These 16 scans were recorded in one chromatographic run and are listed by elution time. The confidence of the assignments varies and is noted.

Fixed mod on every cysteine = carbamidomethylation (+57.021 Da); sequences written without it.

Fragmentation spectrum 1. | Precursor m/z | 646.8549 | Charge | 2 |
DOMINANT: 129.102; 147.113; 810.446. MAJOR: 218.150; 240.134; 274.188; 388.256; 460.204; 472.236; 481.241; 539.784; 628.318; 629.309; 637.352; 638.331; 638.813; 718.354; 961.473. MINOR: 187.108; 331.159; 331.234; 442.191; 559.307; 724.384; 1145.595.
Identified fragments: y1 (147.113), y2 (218.150), y3 (331.234), b6 (718.354), b8 (961.473), b8++ (481.241), b10 (1145.595), y1-H2O (129.102), parent-H2O++ (637.352)
Match: FREGIDKDLAK selected as M+1 - good
Modified residues: none
Elemental formula: C57H94N16O18
Stretches of unproven order: F1-D6, K7-D8

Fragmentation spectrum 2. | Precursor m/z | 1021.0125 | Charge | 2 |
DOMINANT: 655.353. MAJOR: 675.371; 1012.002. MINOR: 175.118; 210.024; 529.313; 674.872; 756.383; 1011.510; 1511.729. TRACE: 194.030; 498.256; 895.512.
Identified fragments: y1 (175.118), y5 (529.313), y11++ (655.353), y13++ (756.383), b13 (1511.729), y8-NH3 (895.512), parent-H2O++ (1011.510), parent-NH3++ (1012.002)
Match: VTAQESDAYYQVRPLGSR selected as M+1 - tentative

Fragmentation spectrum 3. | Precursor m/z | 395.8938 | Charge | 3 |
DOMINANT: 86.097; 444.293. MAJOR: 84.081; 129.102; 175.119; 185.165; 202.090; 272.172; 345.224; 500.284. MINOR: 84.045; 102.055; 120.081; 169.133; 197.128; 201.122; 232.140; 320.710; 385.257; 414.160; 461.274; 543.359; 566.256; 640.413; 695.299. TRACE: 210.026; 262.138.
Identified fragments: y1 (175.119), y2 (232.140), y3 (345.224), y4 (444.293), y5 (543.359), y6 (640.413), y6++ (320.710), internal PV-CO (169.133), internal PV (197.128), internal LS (201.122), imm(E-H2O) (84.045), imm(L/I) (86.097), imm(E) (102.055)
Match: SGELSAPVVIGR selected as M+1 - firm
Modified residues: none
Elemental formula: C51H89N15O17
Stretches of unproven order: S1-A6

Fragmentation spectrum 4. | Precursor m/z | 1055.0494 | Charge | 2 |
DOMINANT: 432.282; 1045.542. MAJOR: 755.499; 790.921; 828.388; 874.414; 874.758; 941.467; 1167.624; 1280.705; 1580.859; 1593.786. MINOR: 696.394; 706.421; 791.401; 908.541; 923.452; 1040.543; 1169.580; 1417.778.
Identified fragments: y4 (432.282), y6 (696.394), y10 (1167.624), y11 (1280.705), y12 (1417.778), y13++ (790.921), b7 (828.388), b8 (941.467), b9 (1040.543), b10 (1169.580), b8-H2O (923.452), parent-H2O++ (1045.542)
Match: ELGVEYHIVEKDTYSVVK selected as M+1 - good
Modified residues: none
Elemental formula: C96H150N22O31
Stretches of unproven order: E1-E5, K11-D12, T13-Y14, S15-K18

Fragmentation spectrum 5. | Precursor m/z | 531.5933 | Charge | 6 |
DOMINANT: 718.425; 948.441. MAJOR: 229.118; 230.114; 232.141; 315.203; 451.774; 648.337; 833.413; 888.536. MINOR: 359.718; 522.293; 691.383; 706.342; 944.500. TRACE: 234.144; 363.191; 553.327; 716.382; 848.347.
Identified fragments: no assignments
Match: unknown

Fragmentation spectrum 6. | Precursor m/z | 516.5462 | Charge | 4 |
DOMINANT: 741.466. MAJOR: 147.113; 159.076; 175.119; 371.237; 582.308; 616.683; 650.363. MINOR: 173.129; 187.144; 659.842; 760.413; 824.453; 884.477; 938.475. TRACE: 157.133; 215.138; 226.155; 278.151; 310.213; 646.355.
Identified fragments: y1 (147.113), y2 (278.151), y8 (938.475), y10++ (582.308), y11++ (646.355), y13++ (760.413), y14++ (824.453), y16+++ (616.683), y17+++ (650.363), b2 (215.138), a2 (187.144), internal KP (226.155)
Match: ITSLKDLKPKLEEAFAMK selected as M+1 - firm
Modified residues: none
Elemental formula: C94H160N22O27S
Stretches of unproven order: S3-L4, D6-L7, P9-K10, L11-A16

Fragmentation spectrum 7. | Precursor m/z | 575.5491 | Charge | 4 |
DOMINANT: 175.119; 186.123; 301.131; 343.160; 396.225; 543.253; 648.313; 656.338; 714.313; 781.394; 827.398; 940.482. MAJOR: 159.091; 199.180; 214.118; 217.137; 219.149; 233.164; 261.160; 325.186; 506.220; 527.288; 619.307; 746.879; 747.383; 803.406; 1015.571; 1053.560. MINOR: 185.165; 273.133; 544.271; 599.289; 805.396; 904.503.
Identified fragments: y1 (175.119), y5 (599.289), y6 (714.313), y7 (827.398), y8 (940.482), y9 (1053.560), y9++ (527.288), b2 (214.118), b3 (343.160), b4 (506.220), b5 (619.307), a2 (186.123)
Match: NVEYIVQDGQVLLIDEHTGR selected as M+1 - firm
Modified residues: none
Elemental formula: C100H160N28O34
Stretches of unproven order: N1-V2, V6-V11, E16-G19

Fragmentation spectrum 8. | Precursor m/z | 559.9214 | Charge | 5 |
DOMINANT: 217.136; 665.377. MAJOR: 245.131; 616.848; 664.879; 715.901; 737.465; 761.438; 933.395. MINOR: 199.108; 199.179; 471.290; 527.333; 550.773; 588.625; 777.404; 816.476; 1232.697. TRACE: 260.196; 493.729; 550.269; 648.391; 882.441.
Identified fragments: y5 (527.333), y7 (737.465), y12++ (648.391), y14++ (761.438), b5 (471.290), b2-NH3 (199.108)
Match: SKLAAPTEYVVLPETISKEPLGPVVR selected as M+2 - tentative

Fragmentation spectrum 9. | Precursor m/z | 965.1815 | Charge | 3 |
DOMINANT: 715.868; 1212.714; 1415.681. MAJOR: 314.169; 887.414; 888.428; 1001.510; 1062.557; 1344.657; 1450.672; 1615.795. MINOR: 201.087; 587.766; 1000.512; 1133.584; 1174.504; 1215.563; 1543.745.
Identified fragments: y12 (1212.714), b11 (1174.504), b11++ (587.766), b13 (1450.672)
Match: RNDTASAGCQLYLTKPLGIGILTTAEK selected as M+2 - tentative

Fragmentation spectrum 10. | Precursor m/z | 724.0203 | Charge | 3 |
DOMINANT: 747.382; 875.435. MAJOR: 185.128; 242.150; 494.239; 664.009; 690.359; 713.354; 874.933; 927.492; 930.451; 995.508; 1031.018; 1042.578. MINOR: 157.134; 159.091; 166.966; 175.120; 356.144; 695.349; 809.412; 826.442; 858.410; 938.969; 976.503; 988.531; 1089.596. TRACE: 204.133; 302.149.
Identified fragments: y1 (175.120), y4 (494.239), y6 (690.359), y7 (747.382), y8 (875.435), y9 (988.531), y8-NH3 (858.410), b3-H2O (302.149), internal QI (242.150), imm(W) (159.091)
Match: FATFWVEDGQIQGPVSTMR selected as M+1 - fair; alternatively FATFWVENGEIQGPVSTMR selected as M+1 - speculative
The evidence is split between these peptides.

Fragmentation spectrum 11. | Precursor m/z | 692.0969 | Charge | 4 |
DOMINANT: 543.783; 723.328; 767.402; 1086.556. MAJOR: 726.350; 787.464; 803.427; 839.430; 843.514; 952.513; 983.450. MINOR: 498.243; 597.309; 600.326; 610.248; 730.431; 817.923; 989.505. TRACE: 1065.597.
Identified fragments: y4 (498.243), y5 (597.309), y6 (726.350), y7 (839.430), y8 (952.513), y9 (1065.597), y14++ (767.402), y15++ (817.923), b5 (610.248), b6 (723.328), b8 (983.450)
Match: LHDDELPYFTPGDQALLLEVGEHR selected as M+1 - good
Modified residues: none
Elemental formula: C124H186N32O40
Stretches of unproven order: L1-E5, P7-Y8, P11-A15, G21-R24

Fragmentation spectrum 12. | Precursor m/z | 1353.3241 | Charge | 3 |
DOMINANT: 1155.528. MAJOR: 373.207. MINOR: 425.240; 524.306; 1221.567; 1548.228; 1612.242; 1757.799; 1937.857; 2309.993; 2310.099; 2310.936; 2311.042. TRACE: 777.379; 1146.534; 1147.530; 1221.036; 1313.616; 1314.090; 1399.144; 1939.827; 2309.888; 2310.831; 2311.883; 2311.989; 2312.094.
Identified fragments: y3 (373.207), y7 (777.379), y20 (2310.099), y20++ (1155.528), y21++ (1221.036), y23++ (1314.090), y25++ (1399.144), y28++ (1548.228), y30++ (1612.242), y32++ (1757.799), y20-H2O++ (1146.534), b4-H2O (425.240), b5-H2O (524.306)
Match: IIESVYQGAGQLAVN[Deamidated]AMPPTQWSYDDSIKDAAFDPEK selected as M+2 - good
Modified residues: deamidation on N15
Elemental formula: C181H271N43O61S
Stretches of unproven order: I1-V5, Y6-Q7, G8-A9, G10-L12, A13-V14, N15-A16, P18-D30, A31-D34, P35-K37

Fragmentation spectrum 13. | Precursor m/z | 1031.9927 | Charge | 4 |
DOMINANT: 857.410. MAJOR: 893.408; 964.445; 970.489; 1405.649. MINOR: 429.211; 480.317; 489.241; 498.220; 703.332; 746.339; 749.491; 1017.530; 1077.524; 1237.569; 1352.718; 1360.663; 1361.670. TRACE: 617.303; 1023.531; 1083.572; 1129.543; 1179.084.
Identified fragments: y4 (489.241), y5 (617.303), y6 (746.339), y7 (893.408), y8 (964.445), y9 (1077.524), y10 (1237.569), y12 (1405.649), y12++ (703.332), b9 (1017.530), b21++ (1129.543), b22++ (1179.084), b25++ (1360.663)
Match: VGKQIAEQYPDLAN[Deamidated]GIEVTDDVFESPACIAFEQAENR - fair; alternatively VGKQIAEQYPDLANGIEVTDDVFESPACIAFEQAENR selected as M+1 - speculative
The extra dalton could be deamidation or an isotope peak.

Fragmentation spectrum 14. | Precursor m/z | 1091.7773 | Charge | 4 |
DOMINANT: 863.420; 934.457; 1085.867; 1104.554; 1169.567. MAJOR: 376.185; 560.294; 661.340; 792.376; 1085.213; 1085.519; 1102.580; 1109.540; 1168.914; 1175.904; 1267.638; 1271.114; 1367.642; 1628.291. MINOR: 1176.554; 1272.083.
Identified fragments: y4 (560.294), y5 (661.340), y6 (792.376), y7 (863.420), y8 (934.457), y10 (1104.554), y11 (1267.638), y28+++ (1085.519), y36+++ (1367.642), b3 (376.185)
Match: LFDFDQAAQAPGWLQELRGEHVPETEEYGIAAMTWQAR selected as M+3 - good
Modified residues: none
Elemental formula: C196H286N52O60S
Stretches of unproven order: L1-F2, F4-A10, P11-E27, G29-I30, W35-R38

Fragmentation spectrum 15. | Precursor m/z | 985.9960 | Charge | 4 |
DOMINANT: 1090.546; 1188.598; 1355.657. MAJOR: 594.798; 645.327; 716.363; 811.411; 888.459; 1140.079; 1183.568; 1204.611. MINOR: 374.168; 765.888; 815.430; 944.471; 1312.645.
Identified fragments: y6 (645.327), y7 (716.363), y8 (815.430), y9 (944.471), y11 (1188.598), y11++ (594.798), b8 (811.411), b12 (1204.611), internal PFE (374.168)
Match: NSPGVLGWPQAPSDWVRPGLMLYGATPFEVAQAEAAR selected as M+2 - tentative

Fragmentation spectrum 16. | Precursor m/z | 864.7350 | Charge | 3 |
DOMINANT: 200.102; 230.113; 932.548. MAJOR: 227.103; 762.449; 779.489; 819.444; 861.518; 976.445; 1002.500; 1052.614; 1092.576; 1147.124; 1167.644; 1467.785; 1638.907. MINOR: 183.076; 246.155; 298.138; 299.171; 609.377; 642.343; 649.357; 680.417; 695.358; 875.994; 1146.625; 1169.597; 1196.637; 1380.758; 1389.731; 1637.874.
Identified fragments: y5 (649.357), y6 (762.449), y7 (861.518), y8 (932.548), y9 (1092.576), y12 (1389.731), y12++ (695.358), internal PEA (298.138)
Match: FSVAM[Oxidation]NDDFGTPEACAVLFDLVR selected as M+2 - fair; alternatively FSVAM[Oxidation]N[Deamidated]DDFGTPEACAVLFDLVR selected as M+1 - speculative
The extra dalton could be deamidation or an isotope peak.

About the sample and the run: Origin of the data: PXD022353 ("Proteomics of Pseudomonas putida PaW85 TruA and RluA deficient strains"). The sample originates from Pseudomonas putida KT2440. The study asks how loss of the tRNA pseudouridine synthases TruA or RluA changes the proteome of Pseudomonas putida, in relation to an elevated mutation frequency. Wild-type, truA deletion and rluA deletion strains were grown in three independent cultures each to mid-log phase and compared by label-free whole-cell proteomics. Experimental condition: strain: PaW85 (KT2440 isogenic); material: whole cells; genotype: truA deletion; medium: M9 glucose + casamino acids; time: mid-log phase. Protein cleavage by trypsin. Instrument = LTQ Orbitrap XL.